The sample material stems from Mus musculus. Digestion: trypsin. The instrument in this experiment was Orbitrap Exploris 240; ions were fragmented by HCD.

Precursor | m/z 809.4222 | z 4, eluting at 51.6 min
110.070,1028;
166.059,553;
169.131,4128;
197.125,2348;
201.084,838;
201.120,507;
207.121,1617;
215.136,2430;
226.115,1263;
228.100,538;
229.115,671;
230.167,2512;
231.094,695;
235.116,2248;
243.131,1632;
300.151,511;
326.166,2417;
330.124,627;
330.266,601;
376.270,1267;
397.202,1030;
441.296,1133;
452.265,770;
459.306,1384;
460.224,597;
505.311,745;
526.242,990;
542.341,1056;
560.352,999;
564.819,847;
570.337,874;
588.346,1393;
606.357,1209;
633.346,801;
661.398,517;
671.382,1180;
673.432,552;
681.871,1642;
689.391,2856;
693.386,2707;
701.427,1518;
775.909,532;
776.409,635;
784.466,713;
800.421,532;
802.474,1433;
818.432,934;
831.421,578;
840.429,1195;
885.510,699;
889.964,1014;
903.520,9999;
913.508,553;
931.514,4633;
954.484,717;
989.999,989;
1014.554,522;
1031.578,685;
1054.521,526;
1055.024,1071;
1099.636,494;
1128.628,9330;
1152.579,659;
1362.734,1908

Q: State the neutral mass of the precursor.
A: Using (m/z − 1.00728) × 4, the mass is 3233.660 Da.

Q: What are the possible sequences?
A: LETK[TMT6plex]TEPVEAEVESTPHPQPLSTEK[TMT6plex] (prob. 99%)

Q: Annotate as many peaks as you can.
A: imm(H) at 110.070 | int PV-CO at 169.131 | int PV at 197.125 | int EA at 201.084 | int LS at 201.120 | int PH-CO at 207.121 | a2 at 215.136 | int PQ at 226.115 | int VE at 229.115 | tag ion at 230.167 | int ET at 231.094 | int PH at 235.116 | b2 at 243.131 | int VEA at 300.151 | b3-H2O at 326.166 | int EAE at 330.124 | y1 at 376.270 | int PVEA at 397.202 | int TK[TMT6plex]-H2O at 441.296 | y6^2 at 452.265 | int TK[TMT6plex] at 459.306 | int PHPQ at 460.224 | y2 at 505.311 | int PVEAE at 526.242 | int TK[TMT6plex]T-H2O at 542.341 | int TK[TMT6plex]T at 560.352 | y8^2 at 564.819 | y3-H2O at 588.346 | y3 at 606.357 | y9^2 at 633.346 | a4 at 673.432 | y10^2 at 681.871 | int ETK[TMT6plex]T at 689.391 | y4 at 693.386 | b4 at 701.427 | y12^2 at 775.909 | y12^2+i at 776.409 | b5-H2O at 784.466 | b5 at 802.474 | y13-H2O^2 at 831.421 | y13^2 at 840.429 | y6-H2O at 885.510 | y14^2 at 889.964 | y6 at 903.520 | b6-H2O at 913.508 | b6 at 931.514 | y15^2 at 954.484 | y16^2 at 989.999 | y7-NH3 at 1014.554 | y7 at 1031.578 | y17^2 at 1054.521 | y17^2+i at 1055.024 | y8 at 1128.628 | y19^2 at 1152.579 | y10 at 1362.734

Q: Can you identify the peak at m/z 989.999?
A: It is y16^2 at m/z 989.999: the last 16 residues (AEVESTPHPQPLSTEK), charge 2+.

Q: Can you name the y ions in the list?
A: y1, y2, y3, y4, y6, y7, y8, y9, y10, y12, y13, y14, y15, y16, y17 and y19.